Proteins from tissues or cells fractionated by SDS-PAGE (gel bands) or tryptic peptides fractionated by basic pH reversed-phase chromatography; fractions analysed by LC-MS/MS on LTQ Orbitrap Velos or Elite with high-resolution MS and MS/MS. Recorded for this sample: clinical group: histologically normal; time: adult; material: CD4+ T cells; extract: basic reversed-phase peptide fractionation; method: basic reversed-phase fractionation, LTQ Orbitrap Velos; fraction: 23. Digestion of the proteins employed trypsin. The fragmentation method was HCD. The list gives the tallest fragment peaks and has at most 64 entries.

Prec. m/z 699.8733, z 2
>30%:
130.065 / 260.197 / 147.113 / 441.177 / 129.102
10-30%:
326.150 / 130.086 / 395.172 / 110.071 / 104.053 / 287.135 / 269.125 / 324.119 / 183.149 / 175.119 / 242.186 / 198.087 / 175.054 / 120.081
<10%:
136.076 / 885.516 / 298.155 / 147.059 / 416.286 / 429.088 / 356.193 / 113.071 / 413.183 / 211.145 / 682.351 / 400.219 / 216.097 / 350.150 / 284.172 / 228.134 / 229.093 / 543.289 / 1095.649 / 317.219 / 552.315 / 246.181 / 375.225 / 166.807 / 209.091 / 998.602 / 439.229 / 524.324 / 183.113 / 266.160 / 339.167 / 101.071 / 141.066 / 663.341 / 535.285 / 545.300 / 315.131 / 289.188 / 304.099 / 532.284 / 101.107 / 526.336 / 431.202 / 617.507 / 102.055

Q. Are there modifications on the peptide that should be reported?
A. Yes. Reportable: carbamylation on the N-terminus.

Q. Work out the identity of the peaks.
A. 147.113 = y_1; 246.181 = y_2; 317.219 = y_3; 416.286 = y_4; 885.516 = y_8; 998.602 = y_9; 1095.649 = y_10; 175.054 = b_1; 304.099 = b_2; 129.102 = y_1-H2O; 130.086 = y_1-NH3; 147.059 = a_1; 356.193 = int(NLQ); 439.229 = int(PLNN); 552.315 = int(PLNNL); 101.071 = imm Q; 101.107 = imm K; 102.055 = imm E; 104.053 = imm M

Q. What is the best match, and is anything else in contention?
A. (carb)-MEPLNNLQVAVK (confidence 0.99)

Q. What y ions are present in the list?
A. y1, y2, y3, y4, y8, y9 and y10.

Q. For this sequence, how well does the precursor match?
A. The theoretical m/z is 699.8741, which gives an error of -1.2 ppm.

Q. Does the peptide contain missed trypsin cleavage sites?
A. There are none.

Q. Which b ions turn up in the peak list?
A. b1 and b2.